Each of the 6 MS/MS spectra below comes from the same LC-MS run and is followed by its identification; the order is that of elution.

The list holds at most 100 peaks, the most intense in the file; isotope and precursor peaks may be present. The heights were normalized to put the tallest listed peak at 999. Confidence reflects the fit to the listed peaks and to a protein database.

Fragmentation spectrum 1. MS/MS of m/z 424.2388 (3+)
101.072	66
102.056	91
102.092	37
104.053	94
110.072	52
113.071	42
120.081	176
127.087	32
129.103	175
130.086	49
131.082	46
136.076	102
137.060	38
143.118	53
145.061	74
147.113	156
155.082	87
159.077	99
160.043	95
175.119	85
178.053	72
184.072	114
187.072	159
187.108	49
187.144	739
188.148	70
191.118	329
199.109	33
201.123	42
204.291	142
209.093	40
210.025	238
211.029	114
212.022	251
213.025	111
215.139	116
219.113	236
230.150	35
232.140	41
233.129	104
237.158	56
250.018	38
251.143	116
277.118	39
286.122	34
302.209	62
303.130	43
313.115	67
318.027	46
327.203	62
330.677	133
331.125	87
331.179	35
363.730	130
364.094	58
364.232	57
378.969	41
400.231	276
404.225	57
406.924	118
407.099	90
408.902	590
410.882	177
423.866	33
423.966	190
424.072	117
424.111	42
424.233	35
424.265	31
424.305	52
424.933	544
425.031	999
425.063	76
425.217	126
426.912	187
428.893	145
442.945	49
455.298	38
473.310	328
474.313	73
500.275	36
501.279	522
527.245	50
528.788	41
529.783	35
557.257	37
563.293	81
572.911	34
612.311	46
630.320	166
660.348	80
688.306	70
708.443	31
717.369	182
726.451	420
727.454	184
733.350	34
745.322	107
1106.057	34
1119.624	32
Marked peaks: y1 (147.113), y4 (473.310), y4++ (237.158), y7 (726.451), y7++ (363.730), y10++ (500.275), y11++ (528.788), b2 (215.139), y1-H2O (129.103), y1-NH3 (130.086), y4-H2O (455.298), y7-H2O (708.443), b6-H2O (527.245), a2 (187.144), internal PTK (327.203), internal GSGE (331.125), imm. E (102.056), a2 iso1 (188.148), y7++ iso1 (364.232), y4 iso1 (474.313), y7 iso1 (727.454)
Ranking:
- TIGSGEPGVPTKK, probability 99%

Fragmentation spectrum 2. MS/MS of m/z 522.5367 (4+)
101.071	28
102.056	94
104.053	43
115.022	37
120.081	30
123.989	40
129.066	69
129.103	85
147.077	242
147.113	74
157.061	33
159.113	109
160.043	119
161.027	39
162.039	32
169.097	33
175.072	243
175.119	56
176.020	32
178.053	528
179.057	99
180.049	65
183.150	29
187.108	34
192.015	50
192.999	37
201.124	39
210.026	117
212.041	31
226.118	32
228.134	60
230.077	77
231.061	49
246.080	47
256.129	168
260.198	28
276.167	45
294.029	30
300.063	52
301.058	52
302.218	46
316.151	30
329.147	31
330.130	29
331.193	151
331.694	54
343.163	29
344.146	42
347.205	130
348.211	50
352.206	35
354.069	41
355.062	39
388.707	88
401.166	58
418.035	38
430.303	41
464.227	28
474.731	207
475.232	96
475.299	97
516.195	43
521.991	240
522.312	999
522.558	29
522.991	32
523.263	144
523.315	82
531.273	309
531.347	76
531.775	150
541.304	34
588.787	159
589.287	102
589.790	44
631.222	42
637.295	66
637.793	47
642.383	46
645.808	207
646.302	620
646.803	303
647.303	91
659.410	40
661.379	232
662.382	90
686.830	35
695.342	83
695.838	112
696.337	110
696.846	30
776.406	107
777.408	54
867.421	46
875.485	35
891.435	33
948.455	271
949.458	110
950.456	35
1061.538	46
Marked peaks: y1 (147.113), y2 (260.198), y4 (430.303), y5 (531.347), y6 (659.410), y8 (875.485), b10++ (541.304), y1-H2O (129.103), y6-NH3 (642.383), b2-NH3 (226.118), imm. Q (101.071), imm. E (102.056), imm. M (104.053)
Ranking:
- NKLENGKPLSMSEQTGLLK, probability 90%
Apparently also in the isolation window: SSVNDIGDDWKATR/3 at m/z 521.92, with b2 (175.072), y1 (175.119), y2 (276.167), y3 (347.205), y4 (475.299), y5 (661.379), y6 (776.406), y7 (891.435), y8 (948.455), y9 (1061.538)

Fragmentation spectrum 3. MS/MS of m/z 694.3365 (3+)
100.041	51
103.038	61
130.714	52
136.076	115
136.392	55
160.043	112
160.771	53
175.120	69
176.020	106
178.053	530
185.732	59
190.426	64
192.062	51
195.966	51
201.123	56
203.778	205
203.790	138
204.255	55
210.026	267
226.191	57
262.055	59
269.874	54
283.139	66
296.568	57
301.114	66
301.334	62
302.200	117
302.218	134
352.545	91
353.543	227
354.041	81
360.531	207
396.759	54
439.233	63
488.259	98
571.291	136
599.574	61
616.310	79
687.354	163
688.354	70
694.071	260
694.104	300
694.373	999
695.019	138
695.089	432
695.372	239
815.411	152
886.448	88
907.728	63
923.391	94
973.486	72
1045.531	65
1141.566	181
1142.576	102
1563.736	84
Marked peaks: y1 (175.120), y4 (488.259), y5 (616.310), y6 (687.354), y7 (815.411), y8 (886.448), y9 (973.486), y11 (1141.566), y11++ (571.291), b3 (301.114), b9-NH3 (923.391), y6 iso1 (688.354), y11 iso1 (1142.576)
Ranking:
- ADNPSPNLMPASAQAQNAQR, probability 90%

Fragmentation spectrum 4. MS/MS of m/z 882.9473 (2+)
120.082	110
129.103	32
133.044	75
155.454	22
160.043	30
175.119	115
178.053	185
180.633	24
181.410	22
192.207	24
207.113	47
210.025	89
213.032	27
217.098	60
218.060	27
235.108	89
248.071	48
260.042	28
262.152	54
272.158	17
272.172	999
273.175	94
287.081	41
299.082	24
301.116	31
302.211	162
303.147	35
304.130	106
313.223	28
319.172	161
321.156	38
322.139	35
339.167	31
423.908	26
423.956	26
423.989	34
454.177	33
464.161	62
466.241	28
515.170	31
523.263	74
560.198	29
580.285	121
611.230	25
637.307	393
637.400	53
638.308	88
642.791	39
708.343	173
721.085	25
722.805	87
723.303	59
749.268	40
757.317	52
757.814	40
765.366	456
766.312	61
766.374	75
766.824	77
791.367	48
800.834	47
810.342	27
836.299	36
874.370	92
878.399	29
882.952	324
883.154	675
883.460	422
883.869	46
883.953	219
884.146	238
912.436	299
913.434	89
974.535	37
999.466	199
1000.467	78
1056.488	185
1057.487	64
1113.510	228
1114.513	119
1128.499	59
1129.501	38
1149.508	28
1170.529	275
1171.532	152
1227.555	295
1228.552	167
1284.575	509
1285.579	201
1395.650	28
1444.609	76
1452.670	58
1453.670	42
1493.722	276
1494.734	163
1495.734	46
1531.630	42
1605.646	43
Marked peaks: y1 (175.119), y2 (272.172), y7 (791.367), y8 (878.399), y10 (1128.499), y13 (1395.650), y14 (1452.670), b3 (313.223), b7 (637.400), b10 (974.535), b15 (1493.722), prec++ (882.952), y2 iso1 (273.175), prec++ iso1 (883.460), y10 iso1 (1129.501), y14 iso1 (1453.670), b15 iso1 (1494.734), b15 iso2 (1495.734)
Ranking:
- KALGPGIYSSPGSYDPR, probability 90%
Apparently also in the isolation window: FSSC[Carbamidomethyl]GGGGGSFGAGGGFGSR/2 at m/z 883.37, with b2 (235.108), y2 (262.152), y3 (319.172), b3 (322.139), y4 (466.241), y5 (523.263), y6 (580.285), y7 (637.307), y8 (708.343), y9 (765.366), y10 (912.436), y11 (999.466), y12 (1056.488), y13 (1113.510), y14 (1170.529), y15 (1227.555), y16 (1284.575), y17 (1444.609), y18 (1531.630)

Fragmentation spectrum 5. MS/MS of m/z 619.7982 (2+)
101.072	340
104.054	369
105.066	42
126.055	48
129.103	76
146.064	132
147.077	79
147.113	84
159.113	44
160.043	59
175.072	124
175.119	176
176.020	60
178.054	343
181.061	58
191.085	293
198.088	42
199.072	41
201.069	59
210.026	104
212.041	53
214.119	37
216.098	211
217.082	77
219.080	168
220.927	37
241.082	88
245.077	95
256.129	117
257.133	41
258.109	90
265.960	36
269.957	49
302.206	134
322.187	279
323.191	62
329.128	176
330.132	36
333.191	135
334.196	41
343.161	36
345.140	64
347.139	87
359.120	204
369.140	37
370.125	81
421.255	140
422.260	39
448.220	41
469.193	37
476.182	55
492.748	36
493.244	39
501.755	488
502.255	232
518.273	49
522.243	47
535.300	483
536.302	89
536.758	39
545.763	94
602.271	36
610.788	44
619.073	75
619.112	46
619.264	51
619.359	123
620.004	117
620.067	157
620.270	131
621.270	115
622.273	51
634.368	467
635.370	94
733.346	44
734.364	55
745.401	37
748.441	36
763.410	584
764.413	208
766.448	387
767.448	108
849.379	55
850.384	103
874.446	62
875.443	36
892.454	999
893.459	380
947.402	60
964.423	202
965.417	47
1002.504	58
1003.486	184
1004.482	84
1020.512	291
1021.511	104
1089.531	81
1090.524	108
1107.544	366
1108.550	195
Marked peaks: y1 (175.119), y2 (322.187), y3 (421.255), y4 (535.300), y5 (634.368), y6 (763.410), y7 (892.454), y8 (1020.512), y9 (1107.544), b2 (219.080), b3 (347.139), b4 (476.182), y4-NH3 (518.273), y6-H2O (745.401), y7-H2O (874.446), y8-H2O (1002.504), y8-NH3 (1003.486), y8-H2O++ (501.755), y9-H2O (1089.531), y9-NH3 (1090.524), y9-NH3++ (545.763), b2-H2O (201.069), b3-H2O (329.128), a2 (191.085), prec-H2O++ (610.788), internal SQ-H2O (198.088), internal VN (214.119), internal SQ (216.098), internal QE (258.109), internal EVN (343.161), internal SQE (345.140), imm. Q (101.072), imm. M (104.054), y2 iso1 (323.191), b3-H2O iso1 (330.132), y3 iso1 (422.260), y8-H2O++ iso1 (502.255), y4 iso1 (536.302), y5 iso1 (635.370), y6 iso1 (764.413), y7-H2O iso1 (875.443), y7 iso1 (893.459), y8-NH3 iso1 (1004.482), y8 iso1 (1021.511), y9 iso1 (1108.550)
Ranking:
- MSQEEVNVFR, probability 99%

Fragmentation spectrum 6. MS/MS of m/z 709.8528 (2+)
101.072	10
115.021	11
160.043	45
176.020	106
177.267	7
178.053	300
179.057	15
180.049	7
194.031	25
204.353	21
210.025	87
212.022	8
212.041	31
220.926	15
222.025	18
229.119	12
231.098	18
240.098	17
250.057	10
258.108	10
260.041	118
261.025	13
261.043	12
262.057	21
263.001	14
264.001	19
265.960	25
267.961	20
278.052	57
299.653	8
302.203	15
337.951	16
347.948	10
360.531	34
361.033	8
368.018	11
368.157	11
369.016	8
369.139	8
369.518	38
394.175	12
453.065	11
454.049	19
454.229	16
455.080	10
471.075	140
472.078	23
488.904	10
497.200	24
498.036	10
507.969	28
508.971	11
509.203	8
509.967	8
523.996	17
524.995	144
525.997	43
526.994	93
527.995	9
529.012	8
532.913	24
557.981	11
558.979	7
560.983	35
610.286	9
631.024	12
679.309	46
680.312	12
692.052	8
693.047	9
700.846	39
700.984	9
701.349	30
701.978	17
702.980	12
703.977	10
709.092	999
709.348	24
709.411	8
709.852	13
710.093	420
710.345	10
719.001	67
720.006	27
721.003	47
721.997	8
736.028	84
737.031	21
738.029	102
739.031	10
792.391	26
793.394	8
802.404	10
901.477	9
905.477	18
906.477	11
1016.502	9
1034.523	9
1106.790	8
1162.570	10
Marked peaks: y3 (394.175), y4 (509.203), y6 (679.309), y7 (792.391), y8 (905.477), y9 (1034.523), y10 (1162.570), y9-H2O (1016.502), b2-NH3 (240.098), b3-NH3 (368.157), b4-NH3 (497.200), b5-NH3 (610.286), a1 (101.072), prec-H2O++ (700.846), prec++ (709.852), y6 iso1 (680.312), prec-H2O++ iso1 (701.349), y7 iso1 (793.394), y8 iso1 (906.477)
Ranking:
- QQQELLGLDC[Carbamidomethyl]SK, probability 90%

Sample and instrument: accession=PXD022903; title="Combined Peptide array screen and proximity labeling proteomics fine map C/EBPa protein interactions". This sample is of Homo sapiens origin. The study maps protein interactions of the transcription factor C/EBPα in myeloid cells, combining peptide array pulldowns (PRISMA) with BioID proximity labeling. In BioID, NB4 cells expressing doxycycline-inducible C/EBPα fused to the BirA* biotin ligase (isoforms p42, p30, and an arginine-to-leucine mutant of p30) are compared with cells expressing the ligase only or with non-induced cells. The sample: strain: NB4; material: cells; extract: neutravidin pulldown of biotinylated proteins; method: BioID, label-free DDA, Q Exactive HF-X. For digestion, trypsin was used. Fragmented using HCD.